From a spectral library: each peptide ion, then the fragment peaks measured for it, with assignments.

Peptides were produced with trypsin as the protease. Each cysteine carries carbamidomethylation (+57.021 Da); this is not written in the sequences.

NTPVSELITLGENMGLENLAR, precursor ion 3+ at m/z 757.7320
237.200 8
246.157 11 <y2>
301.118 6 <internal-GEN>
315.169 5
330.168 28 <internal-SEL>
367.202 9
385.220 7
395.197 12 <b4-17>
396.186 11
413.208 34 <internal-PVSE>
413.221 24
414.142 6
424.247 7
437.228 6
440.221 6
444.265 7
457.228 6
465.259 6
469.287 6
472.156 8
473.285 20 <y4>
474.274 19
478.095 8
481.263 5
492.729 11
498.295 8
499.287 8
508.285 11
526.291 48 <internal-PVSEL>
527.285 18
528.210 9
557.240 6
564.231 6
591.359 5
602.252 6
602.333 61 <y5>
609.323 10
611.295 10
611.380 9
625.359 6
639.390 11
640.383 6
679.334 7
715.411 20 <y6>
722.421 21
723.373 8 <b7-18>
723.411 9
731.322 6
740.426 7
772.438 100 <y7>
772.466 6
835.501 9
836.454 9 <b8-18>
903.476 21 <y8>
913.473 8
1017.525 17 <y9>
1018.520 25
1023.613 8
1028.498 9
1146.572 11 <y10>
1186.553 10 <y11-17>
1203.579 31 <y11>
1203.620 7
1316.675 8 <y12>
Conf.: 0.99